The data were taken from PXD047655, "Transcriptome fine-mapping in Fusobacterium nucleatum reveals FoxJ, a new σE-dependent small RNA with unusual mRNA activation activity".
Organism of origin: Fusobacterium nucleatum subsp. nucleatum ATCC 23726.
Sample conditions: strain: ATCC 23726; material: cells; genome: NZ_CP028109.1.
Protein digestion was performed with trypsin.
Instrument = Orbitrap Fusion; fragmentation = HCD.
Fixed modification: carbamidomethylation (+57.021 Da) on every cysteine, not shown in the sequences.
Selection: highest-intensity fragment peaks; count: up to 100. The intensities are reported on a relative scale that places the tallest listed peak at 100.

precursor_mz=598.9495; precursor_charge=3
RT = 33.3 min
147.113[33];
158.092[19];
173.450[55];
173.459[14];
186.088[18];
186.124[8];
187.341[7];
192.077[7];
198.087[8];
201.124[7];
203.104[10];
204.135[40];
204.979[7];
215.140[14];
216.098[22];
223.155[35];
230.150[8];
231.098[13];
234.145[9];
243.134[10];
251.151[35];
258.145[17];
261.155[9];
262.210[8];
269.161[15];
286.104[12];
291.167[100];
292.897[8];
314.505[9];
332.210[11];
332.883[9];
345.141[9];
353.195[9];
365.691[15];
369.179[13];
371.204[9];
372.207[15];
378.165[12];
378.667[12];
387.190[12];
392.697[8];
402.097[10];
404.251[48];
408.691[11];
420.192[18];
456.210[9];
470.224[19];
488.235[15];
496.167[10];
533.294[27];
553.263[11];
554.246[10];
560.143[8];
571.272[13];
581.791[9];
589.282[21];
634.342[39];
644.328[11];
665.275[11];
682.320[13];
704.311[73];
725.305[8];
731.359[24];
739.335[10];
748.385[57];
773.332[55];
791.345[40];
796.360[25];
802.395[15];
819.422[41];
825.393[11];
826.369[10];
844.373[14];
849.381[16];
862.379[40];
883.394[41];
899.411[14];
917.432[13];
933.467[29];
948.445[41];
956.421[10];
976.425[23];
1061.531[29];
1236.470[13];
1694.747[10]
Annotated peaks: 147.113 is y1 +K, 204.135 is y2 +G, 291.167 is y3 +S, 404.251 is y4 +I, 533.294 is y5 +E, 634.342 is y6 +T, 748.385 is y7 +N, 819.422 is y8 +A, 933.467 is y9 +N, 258.145 is b2 +KE, 387.190 is b3 +E, 488.235 is b4 +T, 589.282 is b5 +T, 704.311 is b6 +D, 791.345 is b7 +S, 862.379 is b8 +A, 976.425 is b9 +N, 796.360 is b15^2, 186.124 is y2-18, 731.359 is y7-17, 365.691 is y7-18^2, 802.395 is y8-17, 369.179 is b3-18, 470.224 is b4-18, 571.272 is b5-18, 773.332 is b7-18, 844.373 is b8-18, 230.150 is a2, 158.092 is AN-28 internal, 186.088 is AN internal, 198.087 is NT-18 internal, 201.124 is IS internal, 203.104 is TT internal, 215.140 is EI-28 internal, 216.098 is NT internal, 231.098 is ET internal, 243.134 is EI internal, 345.141 is NTE internal
What it could be:
1. KEETTDSANANTEISGK	0.99
Calculated mass: 1793.8279 Da | Mass error: -0.7 ppm | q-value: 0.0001 | Protein match: ABC transporter, solute-binding protein (HMPREF0397_0121, D5RA86) | Species: Fusobacterium nucleatum | Neutral mass: 1793.827 Da | Order not fixed by the main ion series: K1-E2